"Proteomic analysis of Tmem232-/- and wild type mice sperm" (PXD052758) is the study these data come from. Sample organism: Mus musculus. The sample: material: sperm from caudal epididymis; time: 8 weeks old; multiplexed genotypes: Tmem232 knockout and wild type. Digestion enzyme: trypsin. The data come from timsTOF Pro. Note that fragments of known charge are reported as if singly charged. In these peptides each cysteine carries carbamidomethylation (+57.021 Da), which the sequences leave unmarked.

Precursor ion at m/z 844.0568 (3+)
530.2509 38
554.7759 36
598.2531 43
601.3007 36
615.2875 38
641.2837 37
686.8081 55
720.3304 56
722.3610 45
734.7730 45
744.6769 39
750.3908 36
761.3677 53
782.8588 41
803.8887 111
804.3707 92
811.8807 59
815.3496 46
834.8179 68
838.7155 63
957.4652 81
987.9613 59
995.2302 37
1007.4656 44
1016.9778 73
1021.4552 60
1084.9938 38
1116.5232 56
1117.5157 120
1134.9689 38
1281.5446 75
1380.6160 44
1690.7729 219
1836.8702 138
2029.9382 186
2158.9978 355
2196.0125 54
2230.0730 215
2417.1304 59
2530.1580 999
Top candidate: NWAGAGHSLQQVSGHDYYNSNPK [0.60]; or another sequence or form [0.40]
Precursor neutral mass: 2529.149 Da
Peak annotations:
530.2509 38 ?
554.7759 36 ?
598.2531 43 ?
601.3007 36 ?
615.2875 38 ?
641.2837 37 y11²⁺
686.8081 55 ?
720.3304 56 ?
722.3610 45 y6
734.7730 45 ?
744.6769 39 ?
750.3908 36 ?
761.3677 53 ?
782.8588 41 ?
803.8887 111 ?
804.3707 92 ?
811.8807 59 ?
815.3496 46 ?
834.8179 68 ?
838.7155 63 ?
957.4652 81 ?
987.9613 59 ?
995.2302 37 ?
1007.4656 44 y18-NH3²⁺
1016.9778 73 ?
1021.4552 60 ?
1084.9938 38 ?
1116.5232 56 ?
1117.5157 120 ?
1134.9689 38 ?
1281.5446 75 y11
1380.6160 44 y12
1690.7729 219 ?
1836.8702 138 y16
2029.9382 186 ?
2158.9978 355 y20
2196.0125 54 ?
2230.0730 215 y21
2417.1304 59 ?
2530.1580 999 p